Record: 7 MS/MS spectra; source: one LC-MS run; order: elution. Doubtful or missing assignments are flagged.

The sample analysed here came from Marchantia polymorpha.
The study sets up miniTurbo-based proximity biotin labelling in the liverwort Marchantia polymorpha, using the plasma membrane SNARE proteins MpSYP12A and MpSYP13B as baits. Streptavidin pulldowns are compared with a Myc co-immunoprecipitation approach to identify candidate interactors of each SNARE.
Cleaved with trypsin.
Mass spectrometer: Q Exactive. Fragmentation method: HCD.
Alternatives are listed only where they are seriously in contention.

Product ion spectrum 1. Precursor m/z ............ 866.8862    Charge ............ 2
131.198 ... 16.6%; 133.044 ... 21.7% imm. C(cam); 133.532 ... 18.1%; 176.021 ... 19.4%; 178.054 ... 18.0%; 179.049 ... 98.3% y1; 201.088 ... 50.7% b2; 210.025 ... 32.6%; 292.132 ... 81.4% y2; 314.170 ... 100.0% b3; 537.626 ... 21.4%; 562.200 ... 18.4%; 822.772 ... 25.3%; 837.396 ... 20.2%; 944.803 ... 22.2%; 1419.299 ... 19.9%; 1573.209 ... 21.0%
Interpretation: AEIVAGPENSC(+57.02)GGAQIC(+57.02)
Posterior probability: 90%
Chemical formula: C69H113N21O27S2

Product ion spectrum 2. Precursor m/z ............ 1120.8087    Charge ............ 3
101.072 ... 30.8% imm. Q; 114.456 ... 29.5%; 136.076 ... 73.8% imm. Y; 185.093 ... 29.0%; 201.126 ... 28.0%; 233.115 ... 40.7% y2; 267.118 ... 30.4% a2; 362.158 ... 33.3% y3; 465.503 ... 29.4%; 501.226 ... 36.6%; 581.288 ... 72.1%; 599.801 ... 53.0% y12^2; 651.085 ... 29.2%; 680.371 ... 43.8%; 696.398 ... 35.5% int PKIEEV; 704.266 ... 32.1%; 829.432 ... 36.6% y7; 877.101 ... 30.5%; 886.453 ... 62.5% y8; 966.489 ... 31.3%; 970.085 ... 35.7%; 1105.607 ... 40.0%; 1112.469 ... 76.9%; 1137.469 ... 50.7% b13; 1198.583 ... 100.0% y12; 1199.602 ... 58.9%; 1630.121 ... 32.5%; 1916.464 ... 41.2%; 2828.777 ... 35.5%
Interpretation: MYQGGAGGAEGSAPSYSGGDDDMPSGAGPKIEEVD isolated at M+1
Posterior probability: 60%
Close rivals: something unlisted [40%]

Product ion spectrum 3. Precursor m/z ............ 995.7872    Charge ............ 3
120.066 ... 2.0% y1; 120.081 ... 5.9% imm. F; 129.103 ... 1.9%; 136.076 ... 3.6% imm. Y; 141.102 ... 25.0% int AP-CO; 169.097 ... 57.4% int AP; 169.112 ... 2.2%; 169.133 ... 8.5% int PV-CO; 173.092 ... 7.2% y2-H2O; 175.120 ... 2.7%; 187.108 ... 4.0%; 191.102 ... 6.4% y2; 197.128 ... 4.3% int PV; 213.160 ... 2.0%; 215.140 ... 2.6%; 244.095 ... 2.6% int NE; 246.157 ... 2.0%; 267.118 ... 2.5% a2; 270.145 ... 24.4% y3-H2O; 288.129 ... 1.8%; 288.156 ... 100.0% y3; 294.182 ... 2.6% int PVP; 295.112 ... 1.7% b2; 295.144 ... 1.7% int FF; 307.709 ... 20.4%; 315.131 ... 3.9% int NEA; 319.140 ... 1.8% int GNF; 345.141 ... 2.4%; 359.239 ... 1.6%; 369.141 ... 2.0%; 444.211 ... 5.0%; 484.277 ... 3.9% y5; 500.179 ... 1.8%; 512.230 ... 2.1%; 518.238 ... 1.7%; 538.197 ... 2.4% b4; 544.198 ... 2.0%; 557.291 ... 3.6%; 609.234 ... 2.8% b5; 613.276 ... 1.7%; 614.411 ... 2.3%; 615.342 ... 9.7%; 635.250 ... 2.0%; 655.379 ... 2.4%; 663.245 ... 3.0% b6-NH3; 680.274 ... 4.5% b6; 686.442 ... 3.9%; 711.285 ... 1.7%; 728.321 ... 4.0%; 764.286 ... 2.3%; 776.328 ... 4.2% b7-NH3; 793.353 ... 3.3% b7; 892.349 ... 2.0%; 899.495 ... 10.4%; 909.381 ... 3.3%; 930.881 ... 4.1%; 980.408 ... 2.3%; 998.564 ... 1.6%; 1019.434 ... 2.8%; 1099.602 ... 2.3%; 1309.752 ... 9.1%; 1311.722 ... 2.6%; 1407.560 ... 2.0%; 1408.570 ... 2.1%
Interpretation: YMNEAALGDANADAIAQGNFFEDAPVPAT isolated at M+2
Posterior probability: 65%
Close rivals: YMNEAALGDAN(+0.98)ADAIAQGNFFEDAPVPAT isolated at M+1 [20%]; something unlisted [15%]
The extra dalton could be deamidation or an isotope peak.
Protein match: Ribulose bisphosphate carboxylase/oxygenase activase, chloroplastic (Mp_3g03990, A0AAF6AX84)
Protein positions: 417-445
Protein's organism: Marchantia polymorpha

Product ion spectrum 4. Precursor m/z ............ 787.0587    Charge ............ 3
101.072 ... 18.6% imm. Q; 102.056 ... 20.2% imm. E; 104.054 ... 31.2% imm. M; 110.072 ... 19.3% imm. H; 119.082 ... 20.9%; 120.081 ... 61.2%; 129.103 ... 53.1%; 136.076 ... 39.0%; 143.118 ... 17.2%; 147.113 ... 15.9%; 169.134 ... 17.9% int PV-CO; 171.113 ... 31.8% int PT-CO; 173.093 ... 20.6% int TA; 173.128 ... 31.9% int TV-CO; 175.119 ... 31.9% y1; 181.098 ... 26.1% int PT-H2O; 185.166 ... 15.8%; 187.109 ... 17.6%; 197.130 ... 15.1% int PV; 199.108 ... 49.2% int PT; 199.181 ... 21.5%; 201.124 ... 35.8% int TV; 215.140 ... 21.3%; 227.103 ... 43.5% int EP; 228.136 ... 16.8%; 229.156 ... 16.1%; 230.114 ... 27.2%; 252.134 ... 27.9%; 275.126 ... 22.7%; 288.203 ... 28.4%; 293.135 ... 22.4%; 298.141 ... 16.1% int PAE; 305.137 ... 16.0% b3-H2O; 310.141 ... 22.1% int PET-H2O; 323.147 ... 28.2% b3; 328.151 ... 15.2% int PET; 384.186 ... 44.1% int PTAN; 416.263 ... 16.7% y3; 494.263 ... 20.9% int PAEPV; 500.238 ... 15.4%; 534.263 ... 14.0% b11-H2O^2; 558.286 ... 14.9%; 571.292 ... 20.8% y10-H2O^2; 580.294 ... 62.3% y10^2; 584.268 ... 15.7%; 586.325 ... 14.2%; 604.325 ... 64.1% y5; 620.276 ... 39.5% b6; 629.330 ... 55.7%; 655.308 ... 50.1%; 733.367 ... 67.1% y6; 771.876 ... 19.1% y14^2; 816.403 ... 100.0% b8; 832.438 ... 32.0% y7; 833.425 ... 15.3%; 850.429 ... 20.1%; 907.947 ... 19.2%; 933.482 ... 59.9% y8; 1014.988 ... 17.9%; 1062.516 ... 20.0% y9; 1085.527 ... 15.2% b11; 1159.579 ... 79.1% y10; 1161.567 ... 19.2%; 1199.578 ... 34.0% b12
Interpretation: GQHPAEPVPTANPETVEGMLQR isolated at M+1
Posterior probability: 99%
Chemical formula: C100H160N30O34S

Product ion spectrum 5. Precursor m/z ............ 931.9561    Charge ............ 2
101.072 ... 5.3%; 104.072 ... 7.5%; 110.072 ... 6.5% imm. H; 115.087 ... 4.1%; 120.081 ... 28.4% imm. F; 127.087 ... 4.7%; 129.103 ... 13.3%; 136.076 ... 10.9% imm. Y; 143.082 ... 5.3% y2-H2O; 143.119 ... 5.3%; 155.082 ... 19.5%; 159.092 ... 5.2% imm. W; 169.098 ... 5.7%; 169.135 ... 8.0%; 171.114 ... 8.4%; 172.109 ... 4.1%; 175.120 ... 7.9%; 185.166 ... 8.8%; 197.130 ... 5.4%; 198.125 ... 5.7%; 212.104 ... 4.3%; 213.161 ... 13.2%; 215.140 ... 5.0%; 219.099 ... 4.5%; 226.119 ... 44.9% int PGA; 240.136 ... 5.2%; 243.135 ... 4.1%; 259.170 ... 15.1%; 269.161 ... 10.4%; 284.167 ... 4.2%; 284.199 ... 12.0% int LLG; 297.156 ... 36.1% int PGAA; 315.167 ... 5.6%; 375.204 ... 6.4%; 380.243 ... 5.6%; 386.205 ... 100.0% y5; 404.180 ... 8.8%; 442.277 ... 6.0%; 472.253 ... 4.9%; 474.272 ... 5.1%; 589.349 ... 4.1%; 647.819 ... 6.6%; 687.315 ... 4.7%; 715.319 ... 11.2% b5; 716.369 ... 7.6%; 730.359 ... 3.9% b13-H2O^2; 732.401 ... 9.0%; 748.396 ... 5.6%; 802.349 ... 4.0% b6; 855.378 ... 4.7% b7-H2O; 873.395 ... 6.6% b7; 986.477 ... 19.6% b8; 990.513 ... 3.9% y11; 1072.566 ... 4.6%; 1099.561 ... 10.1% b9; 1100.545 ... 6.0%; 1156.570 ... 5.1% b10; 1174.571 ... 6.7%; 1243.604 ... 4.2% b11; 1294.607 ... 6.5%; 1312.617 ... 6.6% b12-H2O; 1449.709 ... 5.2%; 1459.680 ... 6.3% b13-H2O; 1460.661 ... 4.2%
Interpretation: WYDHISALLGSSFPGAAA
Posterior probability: 90%
Chemical formula: C87H123N21O25
Protein match: Translation elongation factor EF1B beta/delta subunit guanine nucleotide exchange domain-containing protein (MARPO_0064s0033, A0A2R6WR75)
Protein positions: 57-74
Protein's organism: Marchantia polymorpha

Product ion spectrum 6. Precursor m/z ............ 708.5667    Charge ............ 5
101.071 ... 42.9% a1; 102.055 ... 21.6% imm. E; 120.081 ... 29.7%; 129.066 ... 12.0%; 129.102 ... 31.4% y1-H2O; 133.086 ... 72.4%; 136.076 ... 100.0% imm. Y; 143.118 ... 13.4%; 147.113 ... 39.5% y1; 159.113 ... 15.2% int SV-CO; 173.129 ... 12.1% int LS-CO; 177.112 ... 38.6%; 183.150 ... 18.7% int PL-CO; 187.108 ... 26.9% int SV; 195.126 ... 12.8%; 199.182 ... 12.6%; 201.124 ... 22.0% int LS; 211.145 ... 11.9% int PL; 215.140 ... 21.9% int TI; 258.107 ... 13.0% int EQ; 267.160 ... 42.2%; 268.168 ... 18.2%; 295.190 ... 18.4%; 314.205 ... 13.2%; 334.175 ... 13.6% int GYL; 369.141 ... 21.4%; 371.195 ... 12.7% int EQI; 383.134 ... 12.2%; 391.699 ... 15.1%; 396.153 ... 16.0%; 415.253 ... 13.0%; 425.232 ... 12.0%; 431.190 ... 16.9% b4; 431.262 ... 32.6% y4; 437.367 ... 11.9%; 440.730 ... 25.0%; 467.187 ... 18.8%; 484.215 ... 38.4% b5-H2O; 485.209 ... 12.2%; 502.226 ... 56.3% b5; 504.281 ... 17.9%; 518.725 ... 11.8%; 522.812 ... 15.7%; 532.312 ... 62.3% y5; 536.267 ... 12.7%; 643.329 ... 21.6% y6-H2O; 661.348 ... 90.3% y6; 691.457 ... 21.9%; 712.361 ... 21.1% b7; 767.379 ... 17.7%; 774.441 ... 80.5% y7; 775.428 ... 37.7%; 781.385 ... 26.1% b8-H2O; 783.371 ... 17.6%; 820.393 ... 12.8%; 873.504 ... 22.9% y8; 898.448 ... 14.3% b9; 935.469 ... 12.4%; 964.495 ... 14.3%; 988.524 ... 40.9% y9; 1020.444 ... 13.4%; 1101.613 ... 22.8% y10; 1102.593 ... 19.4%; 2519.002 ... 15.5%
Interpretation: QSQSAPLSVEEQIATIYTGVNGYLDVLETGQVK isolated at M+1
Posterior probability: 85%
Close rivals: something unlisted [15%]
Chemical formula: C155H249N39O55

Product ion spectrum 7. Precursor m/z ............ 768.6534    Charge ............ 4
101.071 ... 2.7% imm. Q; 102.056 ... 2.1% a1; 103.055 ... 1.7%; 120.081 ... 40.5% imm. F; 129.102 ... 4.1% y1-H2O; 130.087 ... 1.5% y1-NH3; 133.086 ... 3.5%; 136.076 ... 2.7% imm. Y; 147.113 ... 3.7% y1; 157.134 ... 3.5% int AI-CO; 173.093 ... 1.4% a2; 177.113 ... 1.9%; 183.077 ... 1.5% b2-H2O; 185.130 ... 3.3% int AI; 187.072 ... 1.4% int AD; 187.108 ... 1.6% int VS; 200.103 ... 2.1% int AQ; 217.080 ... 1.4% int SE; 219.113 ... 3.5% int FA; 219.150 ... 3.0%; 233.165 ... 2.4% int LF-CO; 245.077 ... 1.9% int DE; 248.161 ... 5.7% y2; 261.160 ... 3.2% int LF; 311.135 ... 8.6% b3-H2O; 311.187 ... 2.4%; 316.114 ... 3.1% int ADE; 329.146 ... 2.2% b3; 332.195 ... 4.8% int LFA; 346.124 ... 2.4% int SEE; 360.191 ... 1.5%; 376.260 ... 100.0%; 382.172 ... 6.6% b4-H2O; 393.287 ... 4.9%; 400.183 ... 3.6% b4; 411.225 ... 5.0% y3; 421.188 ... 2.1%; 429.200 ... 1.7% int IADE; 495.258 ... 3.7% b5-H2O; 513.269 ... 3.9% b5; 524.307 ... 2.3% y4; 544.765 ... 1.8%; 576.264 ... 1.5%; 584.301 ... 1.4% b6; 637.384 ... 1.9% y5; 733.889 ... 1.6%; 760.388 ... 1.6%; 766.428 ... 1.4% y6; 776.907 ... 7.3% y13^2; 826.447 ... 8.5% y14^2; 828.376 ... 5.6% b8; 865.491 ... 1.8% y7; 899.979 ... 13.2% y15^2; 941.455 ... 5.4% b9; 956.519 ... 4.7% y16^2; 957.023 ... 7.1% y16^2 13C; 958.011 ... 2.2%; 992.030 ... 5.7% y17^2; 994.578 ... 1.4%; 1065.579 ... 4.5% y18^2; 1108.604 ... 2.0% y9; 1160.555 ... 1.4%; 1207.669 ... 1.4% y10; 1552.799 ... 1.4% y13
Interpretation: EAQAIADELFALFVSEEVDKVELLYTK isolated at M+1
Posterior probability: 99%
Chemical formula: C141H220N30O46